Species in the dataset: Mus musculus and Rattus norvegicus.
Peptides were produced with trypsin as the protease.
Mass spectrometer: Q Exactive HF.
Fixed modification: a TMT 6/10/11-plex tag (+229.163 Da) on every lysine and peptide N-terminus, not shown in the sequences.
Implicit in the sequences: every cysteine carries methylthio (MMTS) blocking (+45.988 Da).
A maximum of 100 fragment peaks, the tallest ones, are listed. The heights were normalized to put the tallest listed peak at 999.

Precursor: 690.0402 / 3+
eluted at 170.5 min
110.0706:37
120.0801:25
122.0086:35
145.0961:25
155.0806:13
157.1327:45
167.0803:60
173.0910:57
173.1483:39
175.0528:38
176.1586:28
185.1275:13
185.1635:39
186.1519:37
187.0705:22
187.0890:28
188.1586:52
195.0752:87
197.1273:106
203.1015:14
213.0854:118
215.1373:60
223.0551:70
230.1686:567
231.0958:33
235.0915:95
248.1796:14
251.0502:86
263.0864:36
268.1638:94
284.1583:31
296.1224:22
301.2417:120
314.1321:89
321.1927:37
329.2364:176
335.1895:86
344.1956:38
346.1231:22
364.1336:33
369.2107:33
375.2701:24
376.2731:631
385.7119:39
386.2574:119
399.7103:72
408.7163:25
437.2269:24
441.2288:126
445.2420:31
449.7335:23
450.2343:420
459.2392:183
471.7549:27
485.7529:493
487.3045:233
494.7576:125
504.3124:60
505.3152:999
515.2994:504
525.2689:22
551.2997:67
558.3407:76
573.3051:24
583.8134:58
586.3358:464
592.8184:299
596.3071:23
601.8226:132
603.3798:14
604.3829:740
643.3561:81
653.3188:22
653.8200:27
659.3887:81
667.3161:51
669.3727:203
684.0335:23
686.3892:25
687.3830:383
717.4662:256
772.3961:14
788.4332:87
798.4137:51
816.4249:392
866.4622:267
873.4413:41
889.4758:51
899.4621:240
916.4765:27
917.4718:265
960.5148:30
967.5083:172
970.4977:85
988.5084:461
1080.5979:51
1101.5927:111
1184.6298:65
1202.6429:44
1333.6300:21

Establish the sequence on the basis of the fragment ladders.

The precursor at m/z 690.0402 with charge 3+ has a neutral mass of 2067.099 Da.

The y ladder begins at 19.018 (water plus a proton) and is read from the C-terminus:
y1 376.2731: +357.2553 = K(+229.16)
y2 505.3152: +129.0421 = E
y3 604.3829: +99.0677 = V
y4 717.4662: +113.0833 = L/I
y5 866.4622: +148.9960 = C(+45.99)
y6 967.5083: +101.0461 = T
y7 1080.5979: +113.0896 = L/I
Last y -> MH+ (whole peptide): 987.51 = a stretch of undetermined residues

Reading the b ions from the N-terminus, with a proton (1.007) as the start:
b1 329.2364: +328.2291 = V with the terminal +229.16
b2 386.2574: +57.0210 = G
b3 515.2994: +129.0420 = E
b4 586.3358: +71.0364 = A
b5 687.3830: +101.0472 = T
b6 816.4249: +129.0419 = E
b7 917.4718: +101.0469 = T
b8 988.5084: +71.0366 = A
b9 1101.5927: +113.0843 = L/I
b10 1202.6429: +101.0502 = T

Answer: the peptide is VGEATETALTCLVEK, with calculated mass 2067.100 Da. The steps do not tell L from I, so the letters chosen there are not shown by the ladders.

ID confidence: almost certain, 99%
Fragment annotation: 145.0961 [internal AT-28]; 155.0806 [internal AT-18]; 157.1327 [internal AL-28]; 173.0910 [internal AT]; 185.1275 [internal AL]; 187.0705 [internal GE]; 197.1273 [internal LT-18]; 203.1015 [internal TE-28]; 213.0854 [internal TE-18]; 215.1373 [internal LT]; 223.0551 [internal TC-28]; 230.1686 [cleaved tag]; 231.0958 [internal TE]; 235.0915 [internal CL-28]; 251.0502 [internal TC]; 263.0864 [internal CL]; 301.2417 [a1]; 329.2364 [b1]; 346.1231 [internal LTC-18]; 364.1336 [internal LTC]; 376.2731 [y1]; 386.2574 [b2]; 487.3045 [a3]; 505.3152 [y2]; 515.2994 [b3]; 558.3407 [a4]; 586.3358 [b4]; 604.3829 [y3]; 659.3887 [a5]; 669.3727 [b5-18]; 684.0335 [precursor-18(3+)]; 687.3830 [b5]; 717.4662 [y4]; 788.4332 [a6]; 798.4137 [b6-18]; 816.4249 [b6]; 866.4622 [y5]; 889.4758 [a7]; 899.4621 [b7-18]; 917.4718 [b7]; 960.5148 [a8]; 967.5083 [y6]; 970.4977 [b8-18]; 988.5084 [b8]; 1080.5979 [y7]; 1101.5927 [b9]; 1184.6298 [b10-18]; 1202.6429 [b10]; 1333.6300 [b11-18]